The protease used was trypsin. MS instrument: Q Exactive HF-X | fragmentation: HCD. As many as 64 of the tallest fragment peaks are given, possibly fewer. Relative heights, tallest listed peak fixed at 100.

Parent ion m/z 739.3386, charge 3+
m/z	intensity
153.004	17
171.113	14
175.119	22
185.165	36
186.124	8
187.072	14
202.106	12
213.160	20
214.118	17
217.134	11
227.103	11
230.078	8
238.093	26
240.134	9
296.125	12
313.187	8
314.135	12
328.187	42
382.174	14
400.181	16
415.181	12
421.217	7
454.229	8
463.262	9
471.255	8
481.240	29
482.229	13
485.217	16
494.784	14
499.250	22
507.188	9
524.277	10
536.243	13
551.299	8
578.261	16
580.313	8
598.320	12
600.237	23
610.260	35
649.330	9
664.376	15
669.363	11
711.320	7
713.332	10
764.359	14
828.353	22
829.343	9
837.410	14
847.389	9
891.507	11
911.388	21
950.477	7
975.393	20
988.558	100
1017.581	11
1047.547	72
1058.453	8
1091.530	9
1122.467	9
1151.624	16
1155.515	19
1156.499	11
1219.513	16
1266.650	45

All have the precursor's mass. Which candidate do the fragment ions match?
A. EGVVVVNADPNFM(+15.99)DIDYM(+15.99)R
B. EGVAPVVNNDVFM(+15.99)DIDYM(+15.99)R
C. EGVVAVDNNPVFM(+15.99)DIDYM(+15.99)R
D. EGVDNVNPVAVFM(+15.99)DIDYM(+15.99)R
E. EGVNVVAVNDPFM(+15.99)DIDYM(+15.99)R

Candidate E. In terms of matched b and y ions, the counts are 8 for A, 9 for B, 8 for C, 8 for D and 14 for E.

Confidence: 99%
Fragment ions:
y1+: 175.12
b2+: 187.07
internal-VNV: 313.19
b4-H2O+: 382.17
b4+: 400.18
y3-CH4SO+: 421.22
a5+: 471.26
b5-H2O+: 481.24
b5-NH3+: 482.23
y3+: 485.22
b5+: 499.25
internal-DPFM(+15.99): 507.19
y4-CH4SO+: 536.24
y9-CH4SO++: 578.26
b6-H2O+: 580.31
b6+: 598.32
y4+: 600.24
y9++: 610.26
y5-CH4SO+: 649.33
b7+: 669.36
y5+: 713.33
y6-CH4SO+: 764.36
y6+: 828.35
y7-CH4SO+: 911.39
y7+: 975.39
y8+: 1122.47
y9-CH4SO+: 1155.52
y9+: 1219.51
Likely co-fragmented peptide: LVDYPNILNYVR, 2+, precursor 739.90. Ions: b2+ 213.16, b3+ 328.19, y5+ 664.38, y7+ 891.51, y8+ 988.56, y9+ 1151.62, y10+ 1266.65